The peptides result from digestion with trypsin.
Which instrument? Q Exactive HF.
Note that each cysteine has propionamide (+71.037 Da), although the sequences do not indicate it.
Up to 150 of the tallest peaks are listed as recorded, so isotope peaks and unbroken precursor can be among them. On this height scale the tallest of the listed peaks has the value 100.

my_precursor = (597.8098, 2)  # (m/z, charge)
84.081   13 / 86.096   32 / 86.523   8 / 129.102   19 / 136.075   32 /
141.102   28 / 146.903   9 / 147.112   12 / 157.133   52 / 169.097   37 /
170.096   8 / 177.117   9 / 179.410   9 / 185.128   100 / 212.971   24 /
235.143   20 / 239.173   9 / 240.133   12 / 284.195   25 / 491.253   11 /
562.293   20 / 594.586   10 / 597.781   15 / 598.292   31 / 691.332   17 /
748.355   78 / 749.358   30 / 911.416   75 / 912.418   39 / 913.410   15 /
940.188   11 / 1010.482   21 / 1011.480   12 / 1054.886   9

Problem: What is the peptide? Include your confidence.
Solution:
1. ALVYGEATSQR (very high, 99%)

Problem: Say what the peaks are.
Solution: 491.25 (y4); 562.29 (y5); 691.33 (y6); 748.36 (y7); 911.42 (y8); 1010.48 (y9); 185.13 (b2); 284.20 (b3); 157.13 (a2); 86.10 (imm. L/I); 136.08 (imm. Y); 749.36 (y7 13C); 912.42 (y8 13C); 1011.48 (y9 13C)

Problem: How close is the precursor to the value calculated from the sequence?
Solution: +0.8 ppm, based on a calculated m/z of 597.8093.

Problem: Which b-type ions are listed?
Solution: b2 and b3.